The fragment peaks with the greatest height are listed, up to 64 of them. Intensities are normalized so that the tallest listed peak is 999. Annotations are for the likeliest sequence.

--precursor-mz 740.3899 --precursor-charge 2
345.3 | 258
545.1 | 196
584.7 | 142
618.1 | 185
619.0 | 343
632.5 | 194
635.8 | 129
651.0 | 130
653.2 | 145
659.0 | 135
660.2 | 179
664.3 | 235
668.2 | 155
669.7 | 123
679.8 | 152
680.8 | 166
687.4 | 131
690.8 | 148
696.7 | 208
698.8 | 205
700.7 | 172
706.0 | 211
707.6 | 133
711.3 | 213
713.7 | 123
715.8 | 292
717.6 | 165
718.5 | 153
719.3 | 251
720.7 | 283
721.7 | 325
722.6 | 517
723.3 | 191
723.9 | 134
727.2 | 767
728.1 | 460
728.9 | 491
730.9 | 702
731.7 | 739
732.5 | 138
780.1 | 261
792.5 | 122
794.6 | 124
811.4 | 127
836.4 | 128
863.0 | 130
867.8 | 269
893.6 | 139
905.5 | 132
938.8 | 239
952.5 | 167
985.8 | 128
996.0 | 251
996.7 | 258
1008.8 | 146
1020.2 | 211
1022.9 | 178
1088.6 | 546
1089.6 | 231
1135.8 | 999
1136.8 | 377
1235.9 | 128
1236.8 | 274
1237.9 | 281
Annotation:
345.3	y3
720.7	y6
731.7	parent-H2O++
867.8	y7
996.7	y8
1135.8	b10
1136.8	b10 isotope
1236.8	b11
Possible peptides:
1. GVEVVEFDFLTPK [60%]

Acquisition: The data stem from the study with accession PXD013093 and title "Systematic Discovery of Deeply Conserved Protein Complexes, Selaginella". The sample analysed here came from Selaginella moellendorffii. Recorded for this sample: run type: fraction series; material: green tissue; extract: native protein extract, size exclusion chromatography; fraction: SEC fraction 12. Digested with trypsin. Instrument used: Orbitrap Fusion Lumos. Low-resolution MS/MS; allow 0.5 m/z on fragment masses.